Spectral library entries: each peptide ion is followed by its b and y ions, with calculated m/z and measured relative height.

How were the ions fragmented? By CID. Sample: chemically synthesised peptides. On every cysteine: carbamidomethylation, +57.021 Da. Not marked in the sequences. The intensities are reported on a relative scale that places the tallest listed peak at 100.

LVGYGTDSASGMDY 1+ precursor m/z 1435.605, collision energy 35
428.149,1% <y3>
433.245,1% <b4>
485.170,1% <y4>
490.266,1% <b5>
572.202,4% <y5>
591.314,2% <b6>
643.239,3% <y6>
706.341,10% <b7>
730.271,7% <y7>
793.373,4% <b8>
845.298,4% <y8>
864.410,14% <b9>
946.346,5% <y9>
951.442,8% <b10>
1003.367,18% <y10>
1008.463,7% <b11>
1139.504,27% <b12>
1166.431,14% <y11>
1223.452,100% <y12>
1254.531,59% <b13>
1322.521,3% <y13>

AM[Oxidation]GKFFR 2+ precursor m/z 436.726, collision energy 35
175.119,22% <y1>
219.080,16% <b2>
276.101,4% <b3>
276.136,4% <b5^2+>
299.179,3% <y4^2+>
322.187,16% <y2>
327.690,15% <y5^2+>
349.670,2% <b6^2+>
401.207,33% <y6^2+>
469.256,39% <y3>
551.265,4% <b5>
597.351,10% <y4>
654.372,100% <y5>
698.333,9% <b6>
801.408,1% <y6>

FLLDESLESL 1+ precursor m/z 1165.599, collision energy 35
348.177,1% <y3>
374.244,2% <b3>
461.261,4% <y4>
489.271,12% <b4>
548.293,2% <y5>
618.313,10% <b5>
677.335,8% <y6>
705.345,17% <b6>
792.362,6% <y7>
818.429,39% <b7>
905.446,14% <y8>
947.472,100% <b8>
1018.530,3% <y9>
1034.504,90% <b9>

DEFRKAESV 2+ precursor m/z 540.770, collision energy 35
205.118,11% <y2>
245.077,13% <b2>
267.150,1% <y5^2+>
334.161,2% <y3>
338.674,1% <b5^2+>
345.201,1% <y6^2+>
374.193,5% <b6^2+>
392.145,2% <b3>
405.198,1% <y4>
418.735,100% <y7^2+>
438.714,34% <b7^2+>
482.230,32% <b8^2+>
483.256,89% <y8^2+>
548.246,6% <b4>
676.341,13% <b5>
689.394,5% <y6>
747.378,15% <b6>
836.462,9% <y7>
876.421,22% <b7>
963.453,2% <b8>

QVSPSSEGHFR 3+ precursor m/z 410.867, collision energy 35
175.119,2% <y1>
228.134,8% <b2>
230.127,2% <y3^2+>
258.638,16% <y4^2+>
315.166,1% <b3>
322.187,3% <y2>
323.159,8% <y5^2+>
366.675,15% <y6^2+>
410.191,1% <y7^2+>
455.207,1% <b9^2+>
458.717,100% <y8^2+>
459.246,44% <y3>
499.251,1% <b5>
502.233,84% <y9^2+>
516.268,8% <y4>
528.741,5% <b10^2+>
551.767,4% <y10^2+>
586.283,2% <b6>
645.310,3% <y5>
715.326,1% <b7>
732.342,1% <y6>
819.374,1% <y7>

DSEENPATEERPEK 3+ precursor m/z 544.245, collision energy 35
187.108,1% <y3^2+>
203.066,7% <b2>
265.158,1% <y4^2+>
276.155,1% <y2>
329.680,2% <y5^2+>
332.109,2% <b3>
373.208,2% <y3>
444.725,4% <y7^2+>
461.151,3% <b4>
480.243,5% <y8^2+>
528.770,23% <y9^2+>
529.309,16% <y4>
575.194,2% <b5>
585.791,26% <y10^2+>
629.763,4% <b11^2+>
650.312,61% <y11^2+>
658.352,2% <y5>
672.247,1% <b6>
678.289,1% <b12^2+>
714.834,100% <y12^2+>
742.810,2% <b13^2+>
743.284,3% <b7>
758.350,3% <y13^2+>
787.394,1% <y6>
844.332,2% <b8>
888.442,1% <y7>
959.479,1% <y8>
973.375,1% <b9>
1056.532,1% <y9>
1102.417,1% <b10>
1258.518,1% <b11>

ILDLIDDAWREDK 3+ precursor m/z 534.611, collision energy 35
227.175,34% <b2>
262.140,3% <y2>
274.145,1% <y4^2+>
342.202,14% <b3>
367.185,1% <y5^2+>
391.182,1% <y3>
402.704,5% <y6^2+>
455.286,6% <b4>
460.217,7% <y7^2+>
517.731,16% <y8^2+>
547.283,1% <y4>
568.370,3% <b5>
574.273,26% <y9^2+>
606.325,1% <b10^2+>
630.815,24% <y10^2+>
670.846,5% <b11^2+>
683.397,1% <b6>
728.359,2% <b12^2+>
733.363,1% <y5>
744.870,100% <y12^2+>
798.424,1% <b7>
804.400,1% <y6>
869.461,1% <b8>
919.427,1% <y7>
1034.454,1% <y8>
1055.541,1% <b9>
1147.538,1% <y9>
1211.642,1% <b10>

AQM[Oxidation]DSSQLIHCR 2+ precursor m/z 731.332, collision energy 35
335.150,19% <y2>
347.138,3% <b3>
457.237,2% <y7^2+>
462.165,9% <b4>
472.209,100% <y3>
500.753,8% <y8^2+>
549.197,3% <b5>
564.261,1% <b10^2+>
585.293,36% <y4>
631.784,22% <y10^2+>
636.229,2% <b6>
644.276,3% <b11^2+>
698.377,28% <y5>
764.288,4% <b7>
826.435,8% <y6>
877.372,13% <b8>
913.467,11% <y7>
990.456,19% <b9>
1000.499,23% <y8>
1115.526,10% <y9>
1127.515,16% <b10>
1262.562,7% <y10>
1287.546,3% <b11>

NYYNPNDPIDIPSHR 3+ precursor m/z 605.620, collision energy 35
175.119,1% <y1>
200.109,1% <y3^2+>
248.635,1% <y4^2+>
278.114,8% <b2>
305.177,1% <y5^2+>
312.178,1% <y2>
362.690,1% <y6^2+>
399.210,1% <y3>
419.233,1% <y7^2+>
441.177,9% <b3>
467.759,4% <y8^2+>
496.263,7% <y4>
525.272,1% <y9^2+>
555.220,5% <b4>
582.294,3% <y10^2+>
609.347,1% <y5>
630.820,33% <y11^2+>
652.273,2% <b5>
687.842,29% <y12^2+>
724.374,2% <y6>
766.315,1% <b6>
769.373,100% <y13^2+>
820.871,1% <b14^2+>
837.458,1% <y7>
850.905,2% <y14^2+>
881.342,2% <b7>
934.510,3% <y8>
978.395,1% <b8>
1049.537,1% <y9>
1091.479,1% <b9>
1206.506,1% <b10>
1260.633,1% <y11>
1319.590,1% <b11>